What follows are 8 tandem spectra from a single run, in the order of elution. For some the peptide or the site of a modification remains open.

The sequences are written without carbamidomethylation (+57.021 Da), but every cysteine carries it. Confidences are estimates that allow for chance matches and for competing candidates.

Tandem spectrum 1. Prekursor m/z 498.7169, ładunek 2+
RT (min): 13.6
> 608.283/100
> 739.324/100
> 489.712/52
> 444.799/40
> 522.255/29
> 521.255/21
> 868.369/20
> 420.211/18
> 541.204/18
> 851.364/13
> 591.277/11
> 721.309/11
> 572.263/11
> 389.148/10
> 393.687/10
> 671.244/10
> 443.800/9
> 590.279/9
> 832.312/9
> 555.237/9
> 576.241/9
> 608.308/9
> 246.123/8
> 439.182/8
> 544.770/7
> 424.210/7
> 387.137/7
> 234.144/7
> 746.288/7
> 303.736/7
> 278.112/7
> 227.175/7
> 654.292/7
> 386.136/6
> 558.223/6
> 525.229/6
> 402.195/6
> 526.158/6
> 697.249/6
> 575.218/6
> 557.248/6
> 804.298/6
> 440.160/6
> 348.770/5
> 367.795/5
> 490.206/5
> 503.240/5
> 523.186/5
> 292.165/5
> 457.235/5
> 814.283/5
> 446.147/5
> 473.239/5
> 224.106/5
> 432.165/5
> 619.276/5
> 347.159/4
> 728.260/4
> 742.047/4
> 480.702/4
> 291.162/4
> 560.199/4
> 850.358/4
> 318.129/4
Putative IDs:
  QEMSTEGSK: almost certain, 99%
Precursor error: -3.7 ppm | Cleavages seen: 7 of 8 | Precursor neutral mass: 995.419 Da | Cleavage: one end was not made by the enzyme
Fragment annotation: 234.14: y2, 291.16: y3, 318.13: int. STE, 389.15: b3, 402.20: y4-18, 420.21: y4, 489.71: parent-18^2, 490.21: parent-17^2, 503.24: y5-18, 521.26: y5, 560.20: b5-17, 590.28: y6-18, 608.28: y6, 721.31: y7-18, 739.32: y7, 832.31: b8-18, 850.36: y8-18, 868.37: y8

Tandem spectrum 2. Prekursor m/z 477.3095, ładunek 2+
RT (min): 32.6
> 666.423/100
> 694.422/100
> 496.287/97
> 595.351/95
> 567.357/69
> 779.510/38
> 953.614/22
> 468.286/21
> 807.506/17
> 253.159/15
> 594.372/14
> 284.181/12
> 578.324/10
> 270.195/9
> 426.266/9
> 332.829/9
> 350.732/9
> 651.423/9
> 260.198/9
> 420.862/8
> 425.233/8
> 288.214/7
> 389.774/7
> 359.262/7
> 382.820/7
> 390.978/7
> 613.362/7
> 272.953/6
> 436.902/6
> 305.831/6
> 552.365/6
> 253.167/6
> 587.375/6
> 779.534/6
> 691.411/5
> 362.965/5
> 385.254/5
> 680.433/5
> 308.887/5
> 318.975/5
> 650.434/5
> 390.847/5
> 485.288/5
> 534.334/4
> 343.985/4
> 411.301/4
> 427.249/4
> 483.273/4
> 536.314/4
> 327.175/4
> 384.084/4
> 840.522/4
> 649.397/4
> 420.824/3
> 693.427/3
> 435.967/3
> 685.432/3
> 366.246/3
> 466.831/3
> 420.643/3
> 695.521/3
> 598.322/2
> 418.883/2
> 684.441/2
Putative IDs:
  LRPEVVLK: almost certain, 99%
Precursor error: -2.6 ppm | Cleavages seen: 7 of 7 | Precursor neutral mass: 952.604 Da | Cleavage: one end was not made by the enzyme
Fragment annotation: 253.17: b2-17, 260.20: y2, 270.20: b2, 359.26: y3, 496.29: b4, 567.36: a5, 578.32: b5-17, 587.38: y5, 595.35: b5, 666.42: y6-18, 684.44: y6, 694.42: b6, 779.51: a7, 807.51: b7, 840.52: y7, 953.61: parent

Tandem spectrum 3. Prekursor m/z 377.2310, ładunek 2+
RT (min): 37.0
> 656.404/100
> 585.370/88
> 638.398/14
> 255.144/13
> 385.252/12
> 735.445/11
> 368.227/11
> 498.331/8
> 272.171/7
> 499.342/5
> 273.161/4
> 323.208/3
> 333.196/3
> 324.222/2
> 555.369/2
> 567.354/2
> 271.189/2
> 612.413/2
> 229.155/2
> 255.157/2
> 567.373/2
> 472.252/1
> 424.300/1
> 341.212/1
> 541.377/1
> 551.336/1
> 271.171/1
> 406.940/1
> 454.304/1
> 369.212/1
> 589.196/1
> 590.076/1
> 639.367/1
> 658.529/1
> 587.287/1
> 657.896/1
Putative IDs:
  PASILPR: almost certain, 99%
Precursor error: -9.3 ppm | Cleavages seen: 5 of 6 | Precursor neutral mass: 752.447 Da | Cleavage: one end was not made by the enzyme
Fragment annotation: 255.14: y2-17, 272.17: y2, 368.23: parent-18^2, 369.21: b4, 385.25: y3, 498.33: y4, 567.35: y5-18, 585.37: y5, 638.40: y6-18, 656.40: y6

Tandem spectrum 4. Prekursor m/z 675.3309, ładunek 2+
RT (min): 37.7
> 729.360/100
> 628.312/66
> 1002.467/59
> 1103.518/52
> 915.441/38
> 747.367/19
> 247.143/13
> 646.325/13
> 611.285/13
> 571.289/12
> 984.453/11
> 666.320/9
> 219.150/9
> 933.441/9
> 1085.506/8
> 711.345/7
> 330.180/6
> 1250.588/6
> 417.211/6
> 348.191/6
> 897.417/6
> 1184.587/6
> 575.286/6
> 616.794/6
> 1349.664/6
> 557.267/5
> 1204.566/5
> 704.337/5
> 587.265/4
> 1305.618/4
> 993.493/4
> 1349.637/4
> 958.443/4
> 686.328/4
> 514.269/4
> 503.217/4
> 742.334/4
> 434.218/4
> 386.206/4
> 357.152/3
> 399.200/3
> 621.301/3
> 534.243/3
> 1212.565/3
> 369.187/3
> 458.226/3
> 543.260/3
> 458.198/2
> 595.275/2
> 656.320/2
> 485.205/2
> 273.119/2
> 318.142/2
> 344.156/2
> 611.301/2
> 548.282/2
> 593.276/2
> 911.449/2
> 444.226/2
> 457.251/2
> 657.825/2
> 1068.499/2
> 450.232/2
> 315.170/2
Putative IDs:
  VFTSWTGGGAAAS(-18.01)R: less likely, 35%
Precursor neutral mass: 1348.647 Da
Fragment annotation: 219.15: a2, 247.14: b2, 273.12: int. TGGG, 330.18: b3-18, 348.19: b3, 369.19: y4-17, 417.21: b4-18, 457.25: y5, 458.23: y10^2, 514.27: y6, 543.26: y12-18^2, 571.29: y7, 611.29: y8-17, 616.79: y13-18^2, 621.30: b5, 628.31: y8, 666.32: parent-18^2, 704.34: b6-18, 711.35: y9-18, 729.36: y9, 915.44: y10, 984.45: y11-18, 1002.47: y11, 1085.51: y12-18, 1103.52: y12, 1250.59: y13

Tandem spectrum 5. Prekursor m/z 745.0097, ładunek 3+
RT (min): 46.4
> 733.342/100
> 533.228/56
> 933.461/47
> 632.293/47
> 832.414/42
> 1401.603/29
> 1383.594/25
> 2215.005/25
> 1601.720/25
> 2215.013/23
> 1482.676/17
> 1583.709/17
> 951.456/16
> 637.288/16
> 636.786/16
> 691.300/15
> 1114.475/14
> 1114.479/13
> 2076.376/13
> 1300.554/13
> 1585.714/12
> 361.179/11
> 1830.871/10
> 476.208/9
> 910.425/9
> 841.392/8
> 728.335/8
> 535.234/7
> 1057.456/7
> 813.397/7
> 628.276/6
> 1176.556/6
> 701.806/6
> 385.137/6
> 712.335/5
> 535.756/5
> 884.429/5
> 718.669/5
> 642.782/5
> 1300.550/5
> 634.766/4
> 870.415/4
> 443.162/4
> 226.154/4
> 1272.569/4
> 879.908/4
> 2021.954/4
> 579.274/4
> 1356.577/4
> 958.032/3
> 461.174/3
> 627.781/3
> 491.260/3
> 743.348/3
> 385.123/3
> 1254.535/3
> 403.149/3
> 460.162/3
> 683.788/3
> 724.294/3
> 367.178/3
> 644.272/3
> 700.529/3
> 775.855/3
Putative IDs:
  DDTAGPKPQM(+15.99)GWTVTVGDGER: almost certain, 99%
Precursor error: -2.0 ppm | Cleavages seen: 13 of 20 | Precursor neutral mass: 2232.007 Da | Cleavage: one end was not made by the enzyme
Fragment annotation: 226.15: int. PK, 361.18: y3, 367.18: y7^2, 385.14: b4-18, 403.15: b4, 460.16: b5, 476.21: y4, 533.23: y5, 632.29: y6, 733.34: y7, 832.41: y8, 910.43: b9, 933.46: y9, 951.46: y18^2, 1057.46: b10, 1114.48: b11, 1176.56: y11, 1272.57: a12, 1300.55: b12, 1383.59: b13-18, 1401.60: b13, 1482.68: b14-18, 1583.71: b15-18, 1601.72: b15, 1830.87: y17

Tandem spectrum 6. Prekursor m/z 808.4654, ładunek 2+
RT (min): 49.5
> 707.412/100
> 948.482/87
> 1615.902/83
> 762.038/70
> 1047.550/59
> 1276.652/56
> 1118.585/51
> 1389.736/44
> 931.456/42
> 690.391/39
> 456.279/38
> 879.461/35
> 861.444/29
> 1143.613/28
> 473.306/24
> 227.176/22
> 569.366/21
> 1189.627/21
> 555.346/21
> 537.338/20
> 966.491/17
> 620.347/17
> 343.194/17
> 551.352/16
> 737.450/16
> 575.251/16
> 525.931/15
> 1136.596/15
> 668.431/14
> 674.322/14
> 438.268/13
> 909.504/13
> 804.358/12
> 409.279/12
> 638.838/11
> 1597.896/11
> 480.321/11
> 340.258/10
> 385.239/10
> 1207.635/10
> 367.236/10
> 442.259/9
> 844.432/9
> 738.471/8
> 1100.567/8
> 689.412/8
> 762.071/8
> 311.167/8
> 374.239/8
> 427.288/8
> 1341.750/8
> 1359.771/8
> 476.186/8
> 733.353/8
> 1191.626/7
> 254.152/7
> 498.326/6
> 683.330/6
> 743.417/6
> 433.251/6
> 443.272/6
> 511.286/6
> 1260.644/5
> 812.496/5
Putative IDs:
  LLLSAAVSGD(-18.01)PHVVQK: more likely than not, 65%
  LLLSAAVS(-18.01)GDPHVVQK: less likely, 20%
Precursor neutral mass: 1614.916 Da
Fragment annotation, assuming the first: 227.18: b2, 340.26: b3, 343.19: int. LSAA, 374.24: y3, 409.28: b4-18, 427.29: b4, 433.25: int. PHVV, 456.28: y4-17, 473.31: y4, 480.32: b5-18, 498.33: b5, 551.35: b6-18, 569.37: b6, 638.84: y13^2, 668.43: b7, 690.39: y6-17, 707.41: y6, 737.45: b8-18, 743.42: y15-17^2, 812.50: b9, 844.43: y8-17, 861.44: y8, 909.50: b10, 931.46: y9-17, 948.48: y9, 1047.55: y10, 1100.57: y11-18, 1118.59: y11, 1143.61: b12, 1189.63: y12, 1276.65: y13, 1341.75: b14, 1389.74: y14, 1615.90: parent

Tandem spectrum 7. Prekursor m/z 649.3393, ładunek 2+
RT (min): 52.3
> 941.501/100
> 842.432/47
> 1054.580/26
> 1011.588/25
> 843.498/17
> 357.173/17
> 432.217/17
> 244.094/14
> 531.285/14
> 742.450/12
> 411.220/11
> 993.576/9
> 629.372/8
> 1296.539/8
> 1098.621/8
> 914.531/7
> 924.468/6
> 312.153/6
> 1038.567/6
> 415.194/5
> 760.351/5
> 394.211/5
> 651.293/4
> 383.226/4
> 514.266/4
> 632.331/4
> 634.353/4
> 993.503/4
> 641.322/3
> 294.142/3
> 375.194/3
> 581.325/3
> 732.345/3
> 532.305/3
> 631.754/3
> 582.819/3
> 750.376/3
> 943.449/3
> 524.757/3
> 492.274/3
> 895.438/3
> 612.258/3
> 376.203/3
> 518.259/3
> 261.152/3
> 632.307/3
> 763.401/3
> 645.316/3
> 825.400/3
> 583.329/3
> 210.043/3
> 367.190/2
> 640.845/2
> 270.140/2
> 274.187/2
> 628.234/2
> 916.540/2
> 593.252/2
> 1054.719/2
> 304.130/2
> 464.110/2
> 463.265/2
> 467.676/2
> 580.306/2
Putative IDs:
  DQIVD(-18.01)LTVGNNK: highly likely, 85%
Precursor error: -2.6 ppm | Cleavages seen: 8 of 11 | Precursor neutral mass: 1296.664 Da
Fragment annotation: 244.09: b2, 261.15: y2, 294.14: int. D(-18.01)LT-18, 312.15: int. D(-18.01)LT, 357.17: b3, 375.19: y3, 411.22: int. VD(-18.01)LT, 415.19: y4-17, 432.22: y4, 514.27: y5-17, 531.29: y5, 582.82: y11-18^2, 632.33: y6, 825.40: y8-17, 842.43: y8, 924.47: y9-17, 941.50: y9, 1054.58: y10

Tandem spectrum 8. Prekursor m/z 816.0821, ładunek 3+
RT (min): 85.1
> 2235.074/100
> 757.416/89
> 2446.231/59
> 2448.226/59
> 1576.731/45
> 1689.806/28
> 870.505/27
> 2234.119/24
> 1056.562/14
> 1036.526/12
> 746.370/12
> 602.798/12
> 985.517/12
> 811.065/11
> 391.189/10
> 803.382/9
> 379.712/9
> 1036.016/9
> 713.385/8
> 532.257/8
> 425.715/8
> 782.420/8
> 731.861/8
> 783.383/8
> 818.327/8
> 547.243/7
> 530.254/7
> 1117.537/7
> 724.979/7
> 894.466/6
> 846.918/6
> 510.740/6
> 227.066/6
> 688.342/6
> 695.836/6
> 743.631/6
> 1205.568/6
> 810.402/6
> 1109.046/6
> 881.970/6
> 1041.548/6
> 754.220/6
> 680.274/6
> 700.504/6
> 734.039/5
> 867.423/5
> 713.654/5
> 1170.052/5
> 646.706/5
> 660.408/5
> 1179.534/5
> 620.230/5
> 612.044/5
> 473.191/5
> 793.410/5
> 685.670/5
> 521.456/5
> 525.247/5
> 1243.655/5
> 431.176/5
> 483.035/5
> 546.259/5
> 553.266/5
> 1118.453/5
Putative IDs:
  VIYENEIHALWADLPPSTISR with a sodium ion in place of a proton (+21.982 Da) (unlocalised): highly likely, 90%
Precursor neutral mass: 2445.224 Da
Fragment annotation: 510.74: b8^2, 546.26: b9^2, 602.80: b10^2, 695.84: b11^2, 757.42: y7, 782.42: y14^2, 810.40: parent-17^3, 870.51: y8, 894.47: y16-18^2, 985.52: y9, 1036.02: y18^2, 1036.53: y18^2 isotope, 1056.56: y10, 1109.05: y19-17^2, 1117.54: y19^2, 1576.73: b13, 1689.81: b14, 2234.12: y19, 2446.23: parent

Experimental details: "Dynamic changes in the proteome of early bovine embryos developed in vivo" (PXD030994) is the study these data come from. Biological source: Bos taurus. The sample: strain: Holstein (donor dams); material: pooled embryos; setting: developed in vivo; time: 8-12 cell stage. Peptides were produced with trypsin as the protease. These spectra were measured on timsTOF Pro.